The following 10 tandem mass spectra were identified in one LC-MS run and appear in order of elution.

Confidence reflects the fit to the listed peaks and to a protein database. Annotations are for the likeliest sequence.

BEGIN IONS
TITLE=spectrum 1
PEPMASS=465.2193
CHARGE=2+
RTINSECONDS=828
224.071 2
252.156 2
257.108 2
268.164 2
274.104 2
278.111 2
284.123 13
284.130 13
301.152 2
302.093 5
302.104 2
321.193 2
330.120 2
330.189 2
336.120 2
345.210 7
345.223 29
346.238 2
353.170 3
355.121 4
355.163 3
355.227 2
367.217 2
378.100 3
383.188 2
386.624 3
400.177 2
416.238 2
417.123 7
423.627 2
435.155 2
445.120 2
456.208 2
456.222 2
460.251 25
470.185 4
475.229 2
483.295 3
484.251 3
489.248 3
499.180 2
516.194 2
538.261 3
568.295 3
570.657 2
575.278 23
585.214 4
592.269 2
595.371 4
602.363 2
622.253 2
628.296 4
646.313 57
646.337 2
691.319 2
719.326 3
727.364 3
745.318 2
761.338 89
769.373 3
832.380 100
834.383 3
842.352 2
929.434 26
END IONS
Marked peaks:
284.123 b3
345.223 y3
355.163 b4
417.123 internal DADD
456.208 precursor-H2O^2
460.251 y4
470.185 b5
575.278 y5
585.214 b6
628.296 y6-H2O
646.313 y6
761.338 y7
832.380 y8
929.434 precursor
Proposed sequence: PADADDVAR (0.90)
Theoretical neutral mass: 928.4250 Da
Order not fixed by the main ion series: V7-R9

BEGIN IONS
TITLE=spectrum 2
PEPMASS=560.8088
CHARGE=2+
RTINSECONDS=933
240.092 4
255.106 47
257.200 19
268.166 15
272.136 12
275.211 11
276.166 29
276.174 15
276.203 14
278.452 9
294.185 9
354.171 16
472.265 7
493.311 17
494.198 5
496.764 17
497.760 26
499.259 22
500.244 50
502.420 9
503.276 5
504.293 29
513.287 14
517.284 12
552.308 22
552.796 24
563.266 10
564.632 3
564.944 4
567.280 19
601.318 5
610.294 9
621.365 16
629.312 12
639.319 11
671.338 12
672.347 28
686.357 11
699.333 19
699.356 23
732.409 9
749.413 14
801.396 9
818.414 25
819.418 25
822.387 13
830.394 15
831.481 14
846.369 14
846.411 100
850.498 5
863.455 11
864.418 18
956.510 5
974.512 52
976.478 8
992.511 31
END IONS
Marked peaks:
255.106 b2-NH3
272.136 b2
275.211 y2
354.171 b3-NH3
493.311 y4
500.244 b4
610.294 b5-H2O
621.365 y5
699.333 b6
732.409 y6-H2O
818.414 a7
819.418 a7+i
831.481 y7-H2O
846.411 b7
956.510 b8-H2O
974.512 b8
Proposed sequence: DRVEQAFKK (0.99)
Theoretical neutral mass: 1119.6037 Da
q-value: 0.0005
Order not fixed by the main ion series: D1-R2, V3-E4

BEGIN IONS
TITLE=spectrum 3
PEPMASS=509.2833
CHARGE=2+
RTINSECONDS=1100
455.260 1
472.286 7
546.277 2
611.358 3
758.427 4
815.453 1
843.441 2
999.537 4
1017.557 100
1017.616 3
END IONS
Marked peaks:
455.260 y4-NH3
472.286 y4
546.277 b5
611.358 y5-NH3
758.427 y6-NH3
815.453 a8
843.441 b8
1017.557 precursor
Proposed sequence: GGQFRPISR (0.90)
Theoretical neutral mass: 1016.5516 Da
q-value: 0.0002
Order not fixed by the main ion series: G1-R5, P6-S8

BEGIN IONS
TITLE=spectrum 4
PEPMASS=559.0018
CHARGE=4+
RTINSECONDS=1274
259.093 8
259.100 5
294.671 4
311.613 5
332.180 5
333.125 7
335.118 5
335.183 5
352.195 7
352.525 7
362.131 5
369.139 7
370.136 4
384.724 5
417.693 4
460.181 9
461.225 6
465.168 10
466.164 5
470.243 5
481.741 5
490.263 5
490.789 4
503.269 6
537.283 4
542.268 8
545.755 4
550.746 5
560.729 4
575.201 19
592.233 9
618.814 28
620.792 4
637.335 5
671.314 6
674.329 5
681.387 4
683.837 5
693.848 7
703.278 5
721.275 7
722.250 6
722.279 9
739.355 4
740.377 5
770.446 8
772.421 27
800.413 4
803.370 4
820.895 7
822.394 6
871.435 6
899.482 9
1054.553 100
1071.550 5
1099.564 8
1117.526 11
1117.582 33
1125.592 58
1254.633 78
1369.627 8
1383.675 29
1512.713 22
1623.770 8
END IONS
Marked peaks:
259.093 internal EE
352.195 y10^3
460.181 b5-H2O
470.243 y9-H2O^2
575.201 b6-H2O
618.814 y12-H2O^2
683.837 y13-NH3^2
703.278 b7-H2O
721.275 b7
820.895 y15^2
1054.553 y10
1125.592 y11
1254.633 y12
1383.675 y13
1512.713 y14
1623.770 y15-NH3
Proposed sequence: GAFSDDQEEEAPSRPAGPHVH (0.90)
Theoretical neutral mass: 2231.9832 Da
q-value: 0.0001
Order not fixed by the main ion series: G1-D6, P12-H21

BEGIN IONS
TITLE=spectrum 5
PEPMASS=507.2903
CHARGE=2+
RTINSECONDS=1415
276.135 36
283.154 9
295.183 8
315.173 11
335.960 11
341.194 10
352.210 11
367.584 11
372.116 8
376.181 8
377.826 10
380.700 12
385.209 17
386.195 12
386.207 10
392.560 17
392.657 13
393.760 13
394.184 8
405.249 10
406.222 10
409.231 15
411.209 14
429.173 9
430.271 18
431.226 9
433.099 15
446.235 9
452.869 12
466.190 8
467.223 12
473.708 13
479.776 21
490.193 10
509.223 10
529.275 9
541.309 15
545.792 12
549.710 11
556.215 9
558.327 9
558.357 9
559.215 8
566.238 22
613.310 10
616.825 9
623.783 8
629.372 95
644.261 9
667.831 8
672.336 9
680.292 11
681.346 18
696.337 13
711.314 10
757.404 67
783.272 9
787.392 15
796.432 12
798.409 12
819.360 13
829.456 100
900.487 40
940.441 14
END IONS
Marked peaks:
385.209 b4
406.222 y8-H2O^2
430.271 y4
541.309 y5-NH3
558.327 y5
629.372 y6
829.456 y8
900.487 y9
Proposed sequence: LAAEAQAALR (0.99)
Theoretical neutral mass: 1012.5665 Da
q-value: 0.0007
Order not fixed by the main ion series: A3-E4, A7-R10

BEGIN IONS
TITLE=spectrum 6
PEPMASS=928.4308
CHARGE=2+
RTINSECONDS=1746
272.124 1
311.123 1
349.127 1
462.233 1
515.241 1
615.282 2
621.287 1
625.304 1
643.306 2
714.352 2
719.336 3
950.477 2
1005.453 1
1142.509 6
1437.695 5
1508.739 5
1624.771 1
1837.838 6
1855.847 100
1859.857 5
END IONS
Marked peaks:
462.233 y4
615.282 b6
621.287 y11^2
714.352 b7
950.477 b9
1005.453 y9
1142.509 y10
1437.695 y13
1508.739 y14
1855.847 precursor
Proposed sequence: MTDAPVVHVVDDDESAR (0.90)
Theoretical neutral mass: 1854.8418 Da
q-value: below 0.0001
Order not fixed by the main ion series: M1-D3, P5-V6, V10-D13, E14-R17

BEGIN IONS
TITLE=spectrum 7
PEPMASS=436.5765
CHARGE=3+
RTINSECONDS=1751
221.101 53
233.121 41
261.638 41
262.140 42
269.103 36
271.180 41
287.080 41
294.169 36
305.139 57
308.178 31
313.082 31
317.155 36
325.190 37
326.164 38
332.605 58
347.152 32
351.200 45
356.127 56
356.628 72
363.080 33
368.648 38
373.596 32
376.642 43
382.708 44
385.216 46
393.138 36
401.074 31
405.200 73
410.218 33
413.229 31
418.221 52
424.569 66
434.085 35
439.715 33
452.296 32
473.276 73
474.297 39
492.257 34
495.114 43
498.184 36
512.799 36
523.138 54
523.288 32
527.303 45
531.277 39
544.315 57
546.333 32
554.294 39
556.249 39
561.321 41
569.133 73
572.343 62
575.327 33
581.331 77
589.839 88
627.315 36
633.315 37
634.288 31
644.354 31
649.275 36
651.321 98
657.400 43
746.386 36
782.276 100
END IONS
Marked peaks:
271.180 y2-NH3
317.155 b5-H2O^2
326.164 b5^2
382.708 b6^2
385.216 internal RLD
405.200 b3-H2O
418.221 b7^2
473.276 y4
512.799 y9-NH3^2
527.303 y5-NH3
544.315 y5
581.331 y10-NH3^2
589.839 y10^2
633.315 b5-H2O
634.288 b5-NH3
651.321 b5
657.400 y6
746.386 b6-H2O
Proposed sequence: EHRLDLANALR (0.90)
Theoretical neutral mass: 1306.7106 Da
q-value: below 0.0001
Order not fixed by the main ion series: H2-D5, N8-R11

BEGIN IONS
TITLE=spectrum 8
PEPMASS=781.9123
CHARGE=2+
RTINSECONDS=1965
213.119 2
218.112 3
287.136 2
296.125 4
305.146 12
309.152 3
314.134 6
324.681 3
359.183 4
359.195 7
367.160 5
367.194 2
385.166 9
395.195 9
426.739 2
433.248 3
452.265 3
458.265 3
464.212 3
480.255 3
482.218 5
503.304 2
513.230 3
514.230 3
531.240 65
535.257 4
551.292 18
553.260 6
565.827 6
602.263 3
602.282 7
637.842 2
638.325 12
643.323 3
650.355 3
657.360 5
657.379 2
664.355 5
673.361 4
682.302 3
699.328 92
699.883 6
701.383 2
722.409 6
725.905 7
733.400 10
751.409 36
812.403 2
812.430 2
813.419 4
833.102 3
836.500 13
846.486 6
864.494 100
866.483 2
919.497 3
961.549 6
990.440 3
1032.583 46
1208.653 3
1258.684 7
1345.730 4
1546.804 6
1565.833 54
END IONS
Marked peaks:
218.112 y2
287.136 y3-H2O
296.125 internal PES-H2O
305.146 y3
314.134 internal PES
395.195 internal PAPE
452.265 a5
480.255 b5
513.230 y5-H2O
531.240 y5
551.292 b6
553.260 internal PAPESA
602.282 y6
638.325 b7
664.355 b14-H2O^2
673.361 b14^2
682.302 y7-NH3
699.328 y7
699.883 b15-H2O^2
733.400 b8-H2O
751.409 b8
812.403 y8
836.500 a9
846.486 b9-H2O
864.494 b9
961.549 b10
1032.583 b11
1258.684 b13
1345.730 b14
Proposed sequence: LTGAHASLIPAPESAQ (0.99)
Theoretical neutral mass: 1561.8100 Da
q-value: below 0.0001
Order not fixed by the main ion series: L1-H5, P12-E13, A15-Q16

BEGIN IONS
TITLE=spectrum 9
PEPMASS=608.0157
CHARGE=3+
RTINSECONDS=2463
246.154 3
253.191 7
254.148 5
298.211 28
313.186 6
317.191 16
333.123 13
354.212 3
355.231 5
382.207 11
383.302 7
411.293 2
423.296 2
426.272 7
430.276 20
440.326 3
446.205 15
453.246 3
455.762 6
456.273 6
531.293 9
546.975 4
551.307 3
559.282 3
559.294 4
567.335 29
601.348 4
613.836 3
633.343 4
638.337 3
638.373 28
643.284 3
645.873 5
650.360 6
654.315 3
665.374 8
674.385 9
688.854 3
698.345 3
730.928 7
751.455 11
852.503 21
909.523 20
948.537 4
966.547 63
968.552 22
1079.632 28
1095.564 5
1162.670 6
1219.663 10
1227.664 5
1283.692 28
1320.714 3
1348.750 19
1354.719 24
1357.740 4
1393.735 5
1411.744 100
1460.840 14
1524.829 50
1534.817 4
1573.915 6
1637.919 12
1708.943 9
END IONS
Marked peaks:
246.154 y2
298.211 b3
317.191 y3
333.123 internal GAGM[Oxidation]
355.231 internal ALIG
383.302 a4
411.293 b4
430.276 y4
567.335 y5
613.836 y12^2
633.343 y13-H2O^2
638.373 y6
751.455 y7
852.503 y8
909.523 y9
948.537 y10-H2O
966.547 y10
1079.632 y11
1162.670 y12-CH4SO
1283.692 y13
1354.719 y14
1393.735 y15-H2O
1411.744 y15
1524.829 y16
1573.915 y17-CH4SO
1637.919 y17
1708.943 y18
Proposed sequence: IALIGAGM[Oxidation]IGGTLAHIAAR (0.99)
Theoretical neutral mass: 1821.0295 Da
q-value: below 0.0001
Order not fixed by the main ion series: A18-R19

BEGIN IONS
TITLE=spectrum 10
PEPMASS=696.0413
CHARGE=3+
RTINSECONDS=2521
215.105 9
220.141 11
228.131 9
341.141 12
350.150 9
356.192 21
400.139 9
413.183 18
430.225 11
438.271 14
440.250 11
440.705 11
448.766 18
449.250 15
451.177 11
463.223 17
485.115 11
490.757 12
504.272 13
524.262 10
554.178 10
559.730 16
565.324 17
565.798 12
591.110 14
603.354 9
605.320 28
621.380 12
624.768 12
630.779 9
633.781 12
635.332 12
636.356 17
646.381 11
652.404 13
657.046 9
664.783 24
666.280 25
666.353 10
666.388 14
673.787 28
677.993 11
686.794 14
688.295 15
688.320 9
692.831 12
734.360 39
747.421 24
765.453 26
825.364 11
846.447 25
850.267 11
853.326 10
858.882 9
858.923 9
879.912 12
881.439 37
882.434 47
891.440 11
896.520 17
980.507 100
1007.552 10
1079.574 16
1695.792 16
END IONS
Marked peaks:
356.192 internal INQ
438.271 internal NPII
490.757 y9^2
765.453 b7
881.439 y8
980.507 y9
1007.552 b9
1079.574 y10
Proposed sequence: VVENPIINQVVFEGNSSLK (0.90)
Theoretical neutral mass: 2085.1106 Da
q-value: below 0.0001
Order not fixed by the main ion series: V1-I7, N8-Q9, F12-K19

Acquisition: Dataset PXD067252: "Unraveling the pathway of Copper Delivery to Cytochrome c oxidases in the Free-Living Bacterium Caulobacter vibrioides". Sample origin: Caulobacter vibrioides NA1000. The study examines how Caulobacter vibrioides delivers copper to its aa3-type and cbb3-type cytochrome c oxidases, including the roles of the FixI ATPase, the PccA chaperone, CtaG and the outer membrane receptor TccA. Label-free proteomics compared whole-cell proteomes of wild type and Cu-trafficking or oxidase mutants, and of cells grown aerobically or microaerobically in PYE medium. Washed cell pellets lysed by pressure disruption with 0.01% SDS; FASP with DTT/iodoacetamide and overnight trypsin digestion; nanoElute C18 25 cm nano-LC coupled to timsTOF Pro, DDA-PASEF, Mascot search. Conditions of this sample: strain: NA1000; material: whole cells. Digested with trypsin. Spectra from timsTOF Pro.